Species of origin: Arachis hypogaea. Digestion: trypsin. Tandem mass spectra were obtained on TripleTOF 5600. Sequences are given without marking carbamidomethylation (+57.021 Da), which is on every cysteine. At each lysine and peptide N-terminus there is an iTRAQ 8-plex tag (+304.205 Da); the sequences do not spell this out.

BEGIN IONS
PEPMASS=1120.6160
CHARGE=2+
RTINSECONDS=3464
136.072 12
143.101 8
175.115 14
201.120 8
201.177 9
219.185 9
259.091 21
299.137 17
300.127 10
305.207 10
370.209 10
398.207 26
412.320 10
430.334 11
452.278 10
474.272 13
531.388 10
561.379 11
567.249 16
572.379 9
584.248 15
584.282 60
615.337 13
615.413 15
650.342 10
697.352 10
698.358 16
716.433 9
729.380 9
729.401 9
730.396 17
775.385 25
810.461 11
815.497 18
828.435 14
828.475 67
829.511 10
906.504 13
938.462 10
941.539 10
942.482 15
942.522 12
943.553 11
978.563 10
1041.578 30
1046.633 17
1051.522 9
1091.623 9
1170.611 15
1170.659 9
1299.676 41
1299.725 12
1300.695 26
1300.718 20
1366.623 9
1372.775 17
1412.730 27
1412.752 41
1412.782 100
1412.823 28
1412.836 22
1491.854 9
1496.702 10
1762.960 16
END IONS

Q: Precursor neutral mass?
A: Using (m/z − 1.00728) × 2, the mass is 2239.217 Da.

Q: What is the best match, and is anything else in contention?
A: FYNVNVEELPSNVADLL (prob. 0.98)

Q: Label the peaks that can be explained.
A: 828.435 is y8; 941.539 is y9; 452.278 is b1; 615.337 is b2; 729.380 is b3; 942.482 is b5; 1041.578 is b6; 1170.611 is b7; 1299.676 is b8; 1412.730 is b9; 810.461 is b4-H2O

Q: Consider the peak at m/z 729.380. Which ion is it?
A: Assignment for m/z 729.380: b3, i.e. the first 3 residues (FYN), charge 1+.

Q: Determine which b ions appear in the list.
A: b1, b2, b3, b5, b6, b7, b8 and b9.

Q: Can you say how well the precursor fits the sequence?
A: Compared with the calculated m/z (1120.5912), the error amounts to +22.1 ppm.

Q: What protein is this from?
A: RNA helicase (Ahy_B09g095296, A0A444XDG9), residues 415 to 431; number of other genes with the same peptide: 2.